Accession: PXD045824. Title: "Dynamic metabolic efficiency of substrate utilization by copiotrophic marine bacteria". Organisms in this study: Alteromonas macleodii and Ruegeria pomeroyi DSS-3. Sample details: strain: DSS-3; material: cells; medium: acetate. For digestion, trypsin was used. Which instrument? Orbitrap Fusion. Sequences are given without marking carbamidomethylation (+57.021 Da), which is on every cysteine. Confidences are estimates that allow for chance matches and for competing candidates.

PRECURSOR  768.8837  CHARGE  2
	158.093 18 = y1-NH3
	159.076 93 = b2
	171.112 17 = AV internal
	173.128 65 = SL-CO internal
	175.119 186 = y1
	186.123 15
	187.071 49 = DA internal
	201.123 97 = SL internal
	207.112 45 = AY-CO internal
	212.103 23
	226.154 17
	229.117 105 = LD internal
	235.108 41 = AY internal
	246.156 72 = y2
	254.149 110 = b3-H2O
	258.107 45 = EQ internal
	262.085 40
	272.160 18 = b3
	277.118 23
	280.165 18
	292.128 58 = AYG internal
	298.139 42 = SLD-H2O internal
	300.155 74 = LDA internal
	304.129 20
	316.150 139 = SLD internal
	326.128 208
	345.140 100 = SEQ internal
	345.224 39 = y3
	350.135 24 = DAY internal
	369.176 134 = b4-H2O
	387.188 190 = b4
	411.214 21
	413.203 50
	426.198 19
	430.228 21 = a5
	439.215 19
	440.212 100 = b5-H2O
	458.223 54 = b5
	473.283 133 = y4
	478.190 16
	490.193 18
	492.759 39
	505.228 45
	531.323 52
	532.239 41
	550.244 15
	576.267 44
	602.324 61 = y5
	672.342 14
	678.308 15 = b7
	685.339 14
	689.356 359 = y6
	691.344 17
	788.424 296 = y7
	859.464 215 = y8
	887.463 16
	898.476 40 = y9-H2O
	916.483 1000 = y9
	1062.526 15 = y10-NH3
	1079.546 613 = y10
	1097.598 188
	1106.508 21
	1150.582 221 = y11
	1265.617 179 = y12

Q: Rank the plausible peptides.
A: ASLDAYGAVSEQVAR
How sure: 0.99